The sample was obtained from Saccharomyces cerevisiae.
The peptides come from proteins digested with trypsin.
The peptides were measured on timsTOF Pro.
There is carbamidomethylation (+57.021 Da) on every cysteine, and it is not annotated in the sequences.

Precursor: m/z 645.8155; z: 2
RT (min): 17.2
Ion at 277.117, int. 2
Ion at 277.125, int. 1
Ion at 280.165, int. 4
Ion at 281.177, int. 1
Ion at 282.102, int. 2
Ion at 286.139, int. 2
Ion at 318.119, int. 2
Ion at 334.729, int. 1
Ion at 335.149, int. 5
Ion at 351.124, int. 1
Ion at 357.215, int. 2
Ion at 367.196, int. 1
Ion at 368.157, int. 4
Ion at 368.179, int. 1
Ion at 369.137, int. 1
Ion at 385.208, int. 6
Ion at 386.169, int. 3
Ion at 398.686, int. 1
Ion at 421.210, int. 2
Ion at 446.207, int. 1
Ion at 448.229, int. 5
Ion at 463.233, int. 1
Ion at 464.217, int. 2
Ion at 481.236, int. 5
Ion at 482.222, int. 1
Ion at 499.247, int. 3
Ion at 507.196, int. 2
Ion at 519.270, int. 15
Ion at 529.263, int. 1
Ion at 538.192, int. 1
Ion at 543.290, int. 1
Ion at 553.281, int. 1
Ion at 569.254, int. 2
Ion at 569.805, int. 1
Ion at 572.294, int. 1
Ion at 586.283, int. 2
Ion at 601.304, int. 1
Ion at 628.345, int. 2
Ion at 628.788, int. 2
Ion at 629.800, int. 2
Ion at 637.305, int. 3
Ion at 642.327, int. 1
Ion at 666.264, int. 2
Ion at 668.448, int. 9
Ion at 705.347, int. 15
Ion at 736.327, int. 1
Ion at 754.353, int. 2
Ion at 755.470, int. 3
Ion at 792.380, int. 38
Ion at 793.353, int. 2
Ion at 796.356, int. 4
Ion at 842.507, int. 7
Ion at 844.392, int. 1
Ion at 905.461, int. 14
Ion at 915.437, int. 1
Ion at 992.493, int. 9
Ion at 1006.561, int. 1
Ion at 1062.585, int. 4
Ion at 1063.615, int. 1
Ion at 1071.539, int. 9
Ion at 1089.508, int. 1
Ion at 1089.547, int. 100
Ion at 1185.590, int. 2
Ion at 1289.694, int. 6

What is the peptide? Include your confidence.
SNPSLSWAICR
P(correct): 0.99
Also possible: nothing close

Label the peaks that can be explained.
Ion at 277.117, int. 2 [?]
Ion at 277.125, int. 1 [?]
Ion at 280.165, int. 4 [?]
Ion at 281.177, int. 1 [?]
Ion at 282.102, int. 2 [?]
Ion at 286.139, int. 2 [?]
Ion at 318.119, int. 2 [y2-NH3]
Ion at 334.729, int. 1 [?]
Ion at 335.149, int. 5 [y2]
Ion at 351.124, int. 1 [?]
Ion at 357.215, int. 2 [?]
Ion at 367.196, int. 1 [?]
Ion at 368.157, int. 4 [b4-H2O]
Ion at 368.179, int. 1 [?]
Ion at 369.137, int. 1 [b4-NH3]
Ion at 385.208, int. 6 [internal PSLS]
Ion at 386.169, int. 3 [b4]
Ion at 398.686, int. 1 [?]
Ion at 421.210, int. 2 [?]
Ion at 446.207, int. 1 [?]
Ion at 448.229, int. 5 [y3]
Ion at 463.233, int. 1 [?]
Ion at 464.217, int. 2 [?]
Ion at 481.236, int. 5 [b5-H2O]
Ion at 482.222, int. 1 [b5-NH3]
Ion at 499.247, int. 3 [b5]
Ion at 507.196, int. 2 [?]
Ion at 519.270, int. 15 [y4]
Ion at 529.263, int. 1 [?]
Ion at 538.192, int. 1 [?]
Ion at 543.290, int. 1 [?]
Ion at 553.281, int. 1 [?]
Ion at 569.254, int. 2 [b6-NH3]
Ion at 569.805, int. 1 [?]
Ion at 572.294, int. 1 [?]
Ion at 586.283, int. 2 [b6]
Ion at 601.304, int. 1 [?]
Ion at 628.345, int. 2 [?]
Ion at 628.788, int. 2 [?]
Ion at 629.800, int. 2 [?]
Ion at 637.305, int. 3 [prec-NH3++]
Ion at 642.327, int. 1 [internal PSLSWA]
Ion at 666.264, int. 2 [?]
Ion at 668.448, int. 9 [?]
Ion at 705.347, int. 15 [y5]
Ion at 736.327, int. 1 [?]
Ion at 754.353, int. 2 [b7-H2O]
Ion at 755.470, int. 3 [?]
Ion at 792.380, int. 38 [y6]
Ion at 793.353, int. 2 [?]
Ion at 796.356, int. 4 [?]
Ion at 842.507, int. 7 [?]
Ion at 844.392, int. 1 [?]
Ion at 905.461, int. 14 [y7]
Ion at 915.437, int. 1 [?]
Ion at 992.493, int. 9 [y8]
Ion at 1006.561, int. 1 [?]
Ion at 1062.585, int. 4 [?]
Ion at 1063.615, int. 1 [?]
Ion at 1071.539, int. 9 [y9-H2O]
Ion at 1089.508, int. 1 [?]
Ion at 1089.547, int. 100 [y9]
Ion at 1185.590, int. 2 [y10-H2O]
Ion at 1289.694, int. 6 [?]

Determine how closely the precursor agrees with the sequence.
The m/z calculates to 645.8166, so the error is -1.7 ppm.

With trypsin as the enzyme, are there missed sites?
No.